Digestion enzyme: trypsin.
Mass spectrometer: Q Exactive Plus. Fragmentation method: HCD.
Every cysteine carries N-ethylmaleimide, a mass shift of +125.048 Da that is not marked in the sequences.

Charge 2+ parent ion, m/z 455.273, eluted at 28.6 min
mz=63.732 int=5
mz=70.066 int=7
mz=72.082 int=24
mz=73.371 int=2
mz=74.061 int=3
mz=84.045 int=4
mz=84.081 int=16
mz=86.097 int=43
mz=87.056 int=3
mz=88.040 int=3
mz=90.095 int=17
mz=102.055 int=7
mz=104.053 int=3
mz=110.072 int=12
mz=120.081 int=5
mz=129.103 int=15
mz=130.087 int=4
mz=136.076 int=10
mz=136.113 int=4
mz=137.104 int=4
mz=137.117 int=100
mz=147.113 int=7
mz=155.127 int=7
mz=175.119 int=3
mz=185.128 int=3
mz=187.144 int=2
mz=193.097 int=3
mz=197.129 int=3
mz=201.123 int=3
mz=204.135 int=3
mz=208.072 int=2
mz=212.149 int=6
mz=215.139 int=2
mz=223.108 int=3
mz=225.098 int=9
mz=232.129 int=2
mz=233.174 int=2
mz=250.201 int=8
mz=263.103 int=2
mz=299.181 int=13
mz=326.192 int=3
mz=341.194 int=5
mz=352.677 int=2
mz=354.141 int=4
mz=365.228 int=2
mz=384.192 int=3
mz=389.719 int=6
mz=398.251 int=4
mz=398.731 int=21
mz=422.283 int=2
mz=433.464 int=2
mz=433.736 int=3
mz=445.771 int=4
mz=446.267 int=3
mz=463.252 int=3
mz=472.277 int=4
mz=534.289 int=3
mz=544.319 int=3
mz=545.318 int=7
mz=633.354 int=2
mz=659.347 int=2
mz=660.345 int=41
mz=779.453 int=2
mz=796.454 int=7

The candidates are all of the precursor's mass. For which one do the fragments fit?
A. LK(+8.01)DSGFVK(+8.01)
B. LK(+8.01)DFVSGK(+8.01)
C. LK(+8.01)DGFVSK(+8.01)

B
b and y ions matched: 7 for A, 10 for B and 7 for C.

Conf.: 99%
Assigned peaks: 155.127: y1 | 212.149: y2 | 299.181: y3 | 398.251: y4 | 545.318: y5 | 660.345: y6 | 796.454: y7 | 398.731: y7^2 | 250.201: b2 | 365.228: b3 | 137.117: y1-H2O | 233.174: b2-NH3 | 446.267: precursor-H2O^2 | 72.082: immonium V | 86.097: immonium L/I | 88.040: immonium D | 120.081: immonium F